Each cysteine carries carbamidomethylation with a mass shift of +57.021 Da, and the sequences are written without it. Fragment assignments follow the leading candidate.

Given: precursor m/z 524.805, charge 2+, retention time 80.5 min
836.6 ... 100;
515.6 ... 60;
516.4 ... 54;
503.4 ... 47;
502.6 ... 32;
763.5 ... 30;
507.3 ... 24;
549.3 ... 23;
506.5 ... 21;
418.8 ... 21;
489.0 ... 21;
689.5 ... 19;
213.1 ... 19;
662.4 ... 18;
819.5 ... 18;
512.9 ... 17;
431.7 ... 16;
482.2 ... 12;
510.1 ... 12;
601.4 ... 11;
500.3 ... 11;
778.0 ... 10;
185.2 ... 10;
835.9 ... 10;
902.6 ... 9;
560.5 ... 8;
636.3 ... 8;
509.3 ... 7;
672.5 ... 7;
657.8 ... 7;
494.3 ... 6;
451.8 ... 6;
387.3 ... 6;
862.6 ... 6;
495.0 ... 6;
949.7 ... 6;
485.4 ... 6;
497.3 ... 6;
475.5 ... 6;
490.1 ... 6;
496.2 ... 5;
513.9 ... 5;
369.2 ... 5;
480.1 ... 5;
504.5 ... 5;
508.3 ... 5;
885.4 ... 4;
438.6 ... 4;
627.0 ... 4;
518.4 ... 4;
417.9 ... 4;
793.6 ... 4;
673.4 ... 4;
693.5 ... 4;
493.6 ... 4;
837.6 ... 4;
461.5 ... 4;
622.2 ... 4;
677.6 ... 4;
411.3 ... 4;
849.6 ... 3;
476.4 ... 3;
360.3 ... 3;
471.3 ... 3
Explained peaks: 560.5: y4; 689.5: y5 +E; 836.6: y6 +F; 418.8: y6^2; 949.7: y7 +L; 213.1: b2 +VL; 360.3: b3 +F; 902.6: b7; 672.5: y5-NH3; 819.5: y6-NH3; 471.3: b4-H2O; 185.2: a2; 515.6: precursor-H2O^2; 673.4: y5-NH3 isotope; 837.6: y6 isotope
Best hit: VLFEELK(+43.01)K, 0.90
Modified residues: carbamylation on K7; Chemical formula: C49H81N11O14; Theoretical neutral mass: 1047.5964 Da; Cleavages seen: 5 of 7; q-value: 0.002; Protein's organism: Bacillus subtilis; Observed mass: 1047.595 Da; Order not fixed by the main ion series: E5-K7

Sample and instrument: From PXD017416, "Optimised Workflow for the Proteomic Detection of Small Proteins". Biological source: Bacillus subtilis subsp. subtilis str. 168. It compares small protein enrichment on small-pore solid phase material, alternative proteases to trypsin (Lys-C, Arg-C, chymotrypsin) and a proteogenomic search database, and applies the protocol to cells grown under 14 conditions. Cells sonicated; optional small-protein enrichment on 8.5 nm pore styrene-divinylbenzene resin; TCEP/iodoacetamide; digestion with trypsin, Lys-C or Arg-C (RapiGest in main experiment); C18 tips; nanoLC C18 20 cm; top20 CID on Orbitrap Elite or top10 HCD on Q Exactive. Sample conditions: strain: 168 trp+; material: cells; extract: Lys-C digest; method: LTQ Orbitrap Elite, CID. Enzyme: trypsin. Fragmentation was carried out by CID. MS2 resolution: low (0.5 m/z tolerance).